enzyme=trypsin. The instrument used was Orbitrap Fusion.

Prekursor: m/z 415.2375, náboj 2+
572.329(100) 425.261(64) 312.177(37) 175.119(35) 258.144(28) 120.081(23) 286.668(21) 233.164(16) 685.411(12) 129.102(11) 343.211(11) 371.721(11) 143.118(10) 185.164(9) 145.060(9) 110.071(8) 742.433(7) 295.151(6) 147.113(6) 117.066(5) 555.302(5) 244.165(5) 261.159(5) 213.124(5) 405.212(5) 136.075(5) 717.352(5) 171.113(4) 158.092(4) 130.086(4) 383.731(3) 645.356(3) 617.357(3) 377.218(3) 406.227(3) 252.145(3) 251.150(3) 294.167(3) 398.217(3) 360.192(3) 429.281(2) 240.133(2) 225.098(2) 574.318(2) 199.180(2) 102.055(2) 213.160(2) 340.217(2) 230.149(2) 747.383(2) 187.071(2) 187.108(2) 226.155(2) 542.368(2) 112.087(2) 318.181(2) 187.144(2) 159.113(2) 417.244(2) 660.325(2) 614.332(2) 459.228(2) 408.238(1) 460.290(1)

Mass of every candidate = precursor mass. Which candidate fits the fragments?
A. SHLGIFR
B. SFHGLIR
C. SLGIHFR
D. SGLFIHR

D, namely SGLFIHR. Matching the b and y ions to the spectrum gives 4 for A, 3 for B, 6 for C and 12 for D.

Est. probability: 0.99
Interpreted peaks: 110.071 imm H, 112.087 imm R-NH3, 117.066 a2, 120.081 imm F, 143.118 internal-GL-CO, 145.060 b2, 158.092 y1-NH3, 171.113 internal-GL, 175.119 y1, 230.149 a3, 233.164 internal-LF-CO, 240.133 b3-H2O, 251.150 internal-IH, 258.144 b3, 261.159 internal-LF, 286.668 y4++, 294.167 y2-H2O, 295.151 y2-NH3, 312.177 y2, 318.181 internal-GLF, 343.211 y5++, 371.721 y6++, 377.218 a4, 398.217 internal-FIH, 405.212 b4, 406.227 prec-H2O++, 408.238 y3-NH3, 425.261 y3, 555.302 y4-NH3, 572.329 y4, 685.411 y5, 742.433 y6